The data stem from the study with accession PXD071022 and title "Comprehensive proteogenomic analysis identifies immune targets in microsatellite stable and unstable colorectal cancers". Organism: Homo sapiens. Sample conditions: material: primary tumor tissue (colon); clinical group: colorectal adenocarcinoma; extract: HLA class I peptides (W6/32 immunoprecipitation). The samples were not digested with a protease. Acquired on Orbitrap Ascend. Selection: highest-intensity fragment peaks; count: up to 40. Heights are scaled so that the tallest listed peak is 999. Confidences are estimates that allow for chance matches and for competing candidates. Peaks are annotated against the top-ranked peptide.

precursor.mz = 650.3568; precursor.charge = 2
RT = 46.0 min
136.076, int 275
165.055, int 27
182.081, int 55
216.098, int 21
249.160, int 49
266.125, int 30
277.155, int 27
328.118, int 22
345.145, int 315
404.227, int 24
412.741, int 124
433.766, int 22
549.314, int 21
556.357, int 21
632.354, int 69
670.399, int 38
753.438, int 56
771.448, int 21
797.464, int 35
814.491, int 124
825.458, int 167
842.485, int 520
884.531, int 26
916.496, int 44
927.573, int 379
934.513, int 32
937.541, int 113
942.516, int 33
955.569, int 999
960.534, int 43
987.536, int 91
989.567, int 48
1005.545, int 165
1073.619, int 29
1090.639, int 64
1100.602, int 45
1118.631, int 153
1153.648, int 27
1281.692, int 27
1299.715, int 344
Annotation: 182.081 y1; 345.145 y2; 556.357 b5; 670.399 b6; 771.448 b7; 842.485 b8; 955.569 b9; 1118.631 b10; 753.438 b7-H2O; 825.458 b8-NH3; 412.741 b8-H2O++; 814.491 a8; 927.573 a9; 1090.639 a10; 216.098 int(NT); 249.160 int(IY-CO); 277.155 int(IY); 136.076 Y immonium
Match: RKVTANTAIYY
Probability: 99%
Alternative assignments: none in contention
Elemental formula: C59H94N16O17 | Calculated monoisotopic mass: 1298.6983 Da | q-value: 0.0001 | Observed mass: 1298.699 Da